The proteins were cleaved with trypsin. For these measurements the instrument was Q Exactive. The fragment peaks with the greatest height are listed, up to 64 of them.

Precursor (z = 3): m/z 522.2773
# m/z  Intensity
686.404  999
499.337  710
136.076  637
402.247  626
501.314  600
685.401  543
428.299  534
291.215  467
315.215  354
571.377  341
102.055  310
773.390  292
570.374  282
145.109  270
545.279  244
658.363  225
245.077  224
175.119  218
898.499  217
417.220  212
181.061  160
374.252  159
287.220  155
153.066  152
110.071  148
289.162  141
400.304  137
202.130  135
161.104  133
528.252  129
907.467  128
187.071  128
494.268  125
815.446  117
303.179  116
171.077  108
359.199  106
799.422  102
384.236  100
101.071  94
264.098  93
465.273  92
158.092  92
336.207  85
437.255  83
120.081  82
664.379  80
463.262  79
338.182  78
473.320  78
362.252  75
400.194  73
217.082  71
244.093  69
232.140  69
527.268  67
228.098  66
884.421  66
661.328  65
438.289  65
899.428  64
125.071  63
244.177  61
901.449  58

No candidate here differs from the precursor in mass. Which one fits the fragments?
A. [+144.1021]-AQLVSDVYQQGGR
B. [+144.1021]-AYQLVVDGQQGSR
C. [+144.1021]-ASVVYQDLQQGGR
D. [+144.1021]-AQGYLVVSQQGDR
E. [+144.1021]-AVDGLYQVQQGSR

Option C, [+144.1021]-ASVVYQDLQQGGR. b and y ion matches: 5 for A, 1 for B, 13 for C, 1 for D and 2 for E.

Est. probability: 0.99
Ion assignments: 101.07 imm. Q; 136.08 imm. Y; 145.11 tag ion; 158.09 y1-NH3; 175.12 y1; 232.14 y2; 289.16 y3; 303.18 b2; 374.25 a3; 384.24 b3-H2O; 400.19 y4-NH3; 402.25 b3; 417.22 y4; 473.32 a4; 501.31 b4; 528.25 y5-NH3; 545.28 y5; 658.36 y6; 664.38 b5; 773.39 y7; 884.42 y8-NH3; 901.45 y8; 907.47 b7